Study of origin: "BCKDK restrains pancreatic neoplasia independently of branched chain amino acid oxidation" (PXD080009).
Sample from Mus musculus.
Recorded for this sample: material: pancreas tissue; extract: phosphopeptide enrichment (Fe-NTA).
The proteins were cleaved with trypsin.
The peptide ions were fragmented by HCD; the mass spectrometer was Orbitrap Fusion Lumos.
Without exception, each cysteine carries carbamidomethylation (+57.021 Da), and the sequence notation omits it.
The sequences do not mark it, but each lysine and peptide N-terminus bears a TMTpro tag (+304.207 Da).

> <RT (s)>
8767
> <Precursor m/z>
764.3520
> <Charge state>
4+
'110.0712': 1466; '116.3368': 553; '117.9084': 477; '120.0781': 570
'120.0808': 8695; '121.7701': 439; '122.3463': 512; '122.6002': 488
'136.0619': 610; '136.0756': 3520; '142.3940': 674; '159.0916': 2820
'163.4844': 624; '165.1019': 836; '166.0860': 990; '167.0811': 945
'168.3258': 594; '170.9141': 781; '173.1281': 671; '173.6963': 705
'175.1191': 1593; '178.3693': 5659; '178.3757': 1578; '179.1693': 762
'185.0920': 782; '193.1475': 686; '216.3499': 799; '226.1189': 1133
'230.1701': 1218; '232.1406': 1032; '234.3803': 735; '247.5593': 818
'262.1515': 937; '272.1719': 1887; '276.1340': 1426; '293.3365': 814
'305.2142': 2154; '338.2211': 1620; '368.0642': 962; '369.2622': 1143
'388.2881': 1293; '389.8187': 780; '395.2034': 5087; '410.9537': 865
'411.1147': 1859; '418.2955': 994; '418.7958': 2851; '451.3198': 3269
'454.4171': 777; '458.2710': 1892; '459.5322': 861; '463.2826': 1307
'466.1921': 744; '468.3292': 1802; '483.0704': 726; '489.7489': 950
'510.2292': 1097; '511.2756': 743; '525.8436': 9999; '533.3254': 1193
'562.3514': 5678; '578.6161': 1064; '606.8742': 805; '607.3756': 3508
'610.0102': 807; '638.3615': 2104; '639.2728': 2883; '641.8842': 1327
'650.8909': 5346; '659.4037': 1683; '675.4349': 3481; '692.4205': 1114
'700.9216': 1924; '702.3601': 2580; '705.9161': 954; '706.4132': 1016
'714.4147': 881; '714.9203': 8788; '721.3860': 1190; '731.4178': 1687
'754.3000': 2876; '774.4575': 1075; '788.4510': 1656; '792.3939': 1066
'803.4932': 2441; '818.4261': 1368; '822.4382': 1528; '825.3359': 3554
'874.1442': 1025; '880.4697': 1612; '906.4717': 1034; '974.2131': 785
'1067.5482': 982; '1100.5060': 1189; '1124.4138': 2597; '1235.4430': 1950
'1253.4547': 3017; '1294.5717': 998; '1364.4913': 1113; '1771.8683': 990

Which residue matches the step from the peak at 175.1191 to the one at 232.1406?
A residue mass of 57.0215, that of glycine (G), matches the observed gap of 57.0215.

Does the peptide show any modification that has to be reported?
Modified: yes (phosphorylation on S11).

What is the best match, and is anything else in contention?
* KVVDYSQFQES[Phospho]DDADEDYGR (prob. 0.99)

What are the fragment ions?
175.1191 y_1; 232.1406 y_2; 395.2034 y_3; 510.2292 y_4; 639.2728 y_5; 754.3000 y_6; 825.3359 y_7; 369.2622 b_1++; 418.7958 b_2++; 468.3292 b_3++; 525.8436 b_4++; 607.3756 b_5++; 650.8909 b_6++; 714.9203 b_7++; 788.4510 b_8++; 1124.4138 y_10-H3PO4; 1253.4547 y_11-H3PO4; 641.8842 b_6-H2O++; 705.9161 b_7-H2O++; 706.4132 b_7-NH3++; 276.1340 QF internal; 120.0808 F immonium; 136.0756 Y immonium; 305.2142 whole tag

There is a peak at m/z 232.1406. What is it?
Identity of m/z 232.1406: y_2 - the last 2 residues (GR), charge 1+.

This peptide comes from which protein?
Nuclear ubiquitous casein and cyclin-dependent kinase substrate 1 (Nucks1, Q80XU3), residues 9 to 28.

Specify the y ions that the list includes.
y1, y2, y3, y4, y5, y6 and y7.

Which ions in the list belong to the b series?
b1, b2, b3, b4, b5, b6, b7 and b8.